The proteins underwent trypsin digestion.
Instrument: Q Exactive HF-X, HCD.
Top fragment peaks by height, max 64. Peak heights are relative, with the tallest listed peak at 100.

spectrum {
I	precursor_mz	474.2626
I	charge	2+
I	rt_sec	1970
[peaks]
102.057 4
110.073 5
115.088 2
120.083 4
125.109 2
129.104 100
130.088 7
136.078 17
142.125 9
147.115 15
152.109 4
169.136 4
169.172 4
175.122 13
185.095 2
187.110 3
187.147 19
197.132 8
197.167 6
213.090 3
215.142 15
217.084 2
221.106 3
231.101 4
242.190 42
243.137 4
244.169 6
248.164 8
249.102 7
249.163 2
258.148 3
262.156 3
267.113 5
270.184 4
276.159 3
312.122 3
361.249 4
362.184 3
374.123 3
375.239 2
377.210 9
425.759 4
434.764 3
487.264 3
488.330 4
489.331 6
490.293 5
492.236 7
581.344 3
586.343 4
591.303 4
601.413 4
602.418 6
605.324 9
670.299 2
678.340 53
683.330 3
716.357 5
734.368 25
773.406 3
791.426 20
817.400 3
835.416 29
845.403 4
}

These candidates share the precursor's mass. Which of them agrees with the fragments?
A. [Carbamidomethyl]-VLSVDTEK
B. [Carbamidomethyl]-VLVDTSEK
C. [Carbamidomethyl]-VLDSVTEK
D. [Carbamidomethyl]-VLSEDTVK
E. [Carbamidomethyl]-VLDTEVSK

[Carbamidomethyl]-VLSVDTEK (A).

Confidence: 85%
Peaks accounted for: 147.115: y1, 276.159: y2, 377.210: y3, 492.236: y4, 591.303: y5, 678.340: y6, 791.426: y7, 270.184: b2, 130.088: y1-NH3, 258.148: y2-H2O, 129.104: a1, 242.190: a2, 187.110: internal SV, 213.090: internal TE-H2O, 217.084: internal DT, 231.101: internal TE, 102.057: imm. E